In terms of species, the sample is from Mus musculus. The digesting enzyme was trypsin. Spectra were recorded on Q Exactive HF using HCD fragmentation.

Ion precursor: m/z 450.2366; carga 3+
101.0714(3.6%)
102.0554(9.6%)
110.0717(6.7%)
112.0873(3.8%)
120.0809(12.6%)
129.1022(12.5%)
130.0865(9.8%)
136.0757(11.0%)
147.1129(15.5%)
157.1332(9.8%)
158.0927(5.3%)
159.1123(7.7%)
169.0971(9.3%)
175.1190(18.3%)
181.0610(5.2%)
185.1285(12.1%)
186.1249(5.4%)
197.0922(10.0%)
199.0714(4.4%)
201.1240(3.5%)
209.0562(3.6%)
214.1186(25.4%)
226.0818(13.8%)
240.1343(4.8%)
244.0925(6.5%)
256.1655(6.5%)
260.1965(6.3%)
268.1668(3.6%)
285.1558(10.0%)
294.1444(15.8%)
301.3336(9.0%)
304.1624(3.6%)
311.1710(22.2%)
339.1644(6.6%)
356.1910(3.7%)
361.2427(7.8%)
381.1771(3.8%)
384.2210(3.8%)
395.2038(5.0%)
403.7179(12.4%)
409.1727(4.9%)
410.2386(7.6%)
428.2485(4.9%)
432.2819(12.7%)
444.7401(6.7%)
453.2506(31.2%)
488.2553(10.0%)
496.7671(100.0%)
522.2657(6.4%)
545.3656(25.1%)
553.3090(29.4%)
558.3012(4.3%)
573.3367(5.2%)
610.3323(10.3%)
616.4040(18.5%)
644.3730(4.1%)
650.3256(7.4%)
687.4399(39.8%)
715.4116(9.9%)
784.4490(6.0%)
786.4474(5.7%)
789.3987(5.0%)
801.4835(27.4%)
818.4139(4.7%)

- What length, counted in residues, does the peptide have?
  The peptide has 11 residues.

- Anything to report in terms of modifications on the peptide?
  The answer is no.

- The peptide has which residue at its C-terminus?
  Arginine, written R.

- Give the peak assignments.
    175.1190 y1 +R
  304.1624 y2 +E
  522.2657 y4 +AF
  650.3256 y5 +Q
  403.7179 y6²⁺ +R
  453.2506 y7²⁺ +V
  496.7671 y8²⁺ +S
  553.3090 y9²⁺ +I
  610.3323 y10²⁺ +N
  244.0925 b2 +EN
  158.0927 y1-NH3
  789.3987 y6-NH3
  395.2038 y6-NH3²⁺
  444.7401 y7-NH3²⁺
  488.2553 y8-NH3²⁺
  226.0818 b2-H2O
  339.1644 b3-H2O
  102.0554 a1
  201.1240 IS internal
  101.0714 Imm-Q
  112.0873 Imm-R-NH3
  120.0809 Imm-F

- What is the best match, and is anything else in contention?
  ENISVRQAFER, probability 99%

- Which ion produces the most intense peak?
  The ion y8²⁺ gives the peak at m/z 496.7671; it corresponds to the last 8 residues (SVRQAFER), charge 2+.

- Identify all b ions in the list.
  b2.

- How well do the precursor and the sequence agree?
  Computed m/z 450.2371, giving -1.1 ppm error.

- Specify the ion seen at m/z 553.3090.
  m/z 553.3090 = y9²⁺; the last 9 residues (ISVRQAFER), charge 2+.